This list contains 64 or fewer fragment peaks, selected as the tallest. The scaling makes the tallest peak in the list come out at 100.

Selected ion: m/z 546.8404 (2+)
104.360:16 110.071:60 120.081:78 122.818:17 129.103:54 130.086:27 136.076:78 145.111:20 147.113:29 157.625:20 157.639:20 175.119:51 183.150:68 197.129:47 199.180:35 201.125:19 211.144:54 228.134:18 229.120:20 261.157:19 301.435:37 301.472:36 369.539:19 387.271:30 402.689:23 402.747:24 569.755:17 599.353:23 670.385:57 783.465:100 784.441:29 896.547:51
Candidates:
#1 VPIIAPDVLR [99%]
Modified residues: none
Formula: C51H89N13O13
Calculated mass: 1091.6703 Da
Bonds covered: 6 of 9
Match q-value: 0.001
Precursor neutral mass: 1091.666 Da
Stretches of unproven order: V1-P2, P6-D7, V8-L9
Matched peaks: {"y7": 783.47, "y6": 670.39, "y1": 175.12, "y8": 896.55, "b2": 197.13, "y3": 387.27, "y5": 599.35}

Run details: Species of origin: Sus scrofa domesticus. The peptides come from proteins digested with trypsin. Instrument = Q Exactive HF; fragmentation = HCD.